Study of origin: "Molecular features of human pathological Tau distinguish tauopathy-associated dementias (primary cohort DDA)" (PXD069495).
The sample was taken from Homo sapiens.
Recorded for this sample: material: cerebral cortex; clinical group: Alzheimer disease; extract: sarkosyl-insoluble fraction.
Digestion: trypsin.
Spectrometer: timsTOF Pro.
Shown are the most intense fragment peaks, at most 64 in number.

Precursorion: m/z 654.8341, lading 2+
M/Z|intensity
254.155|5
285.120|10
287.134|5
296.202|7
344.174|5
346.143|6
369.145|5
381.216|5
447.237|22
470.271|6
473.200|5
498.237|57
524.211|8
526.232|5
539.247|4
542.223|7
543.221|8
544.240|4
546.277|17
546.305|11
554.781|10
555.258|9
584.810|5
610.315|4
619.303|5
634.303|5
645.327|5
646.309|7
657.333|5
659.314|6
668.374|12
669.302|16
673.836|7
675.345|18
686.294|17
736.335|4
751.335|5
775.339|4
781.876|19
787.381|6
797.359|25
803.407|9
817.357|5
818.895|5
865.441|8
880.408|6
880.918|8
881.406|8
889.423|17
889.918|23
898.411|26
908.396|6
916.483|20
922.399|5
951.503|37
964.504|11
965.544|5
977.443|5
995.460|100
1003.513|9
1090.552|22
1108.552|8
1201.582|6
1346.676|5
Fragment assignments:
y3 381.216
y4 555.258
y5 669.302
y6 797.359
y7 898.411
y8 995.460
y8^2 498.237
y9 1108.552
y9^2 554.781
y7-H2O 880.408
y8-H2O 977.443
y9-H2O 1090.552
b3-H2O 296.202
p-NH3^2 646.309
internal-PTQNC[Propionamide]A 686.294
Hits:
- ISLPTQNC[Propionamide]AYK (secure, 99%)
Modifications: propionamide on C8
Calculated monoisotopic mass: 1307.6544 Da
Error: -0.6 ppm
Matched intensity: 43%
Cleavages seen: 7 of 10
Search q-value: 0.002
Peptide ends: one end was not made by the enzyme
Residues the ladder does not order: I1-S2, A9-K11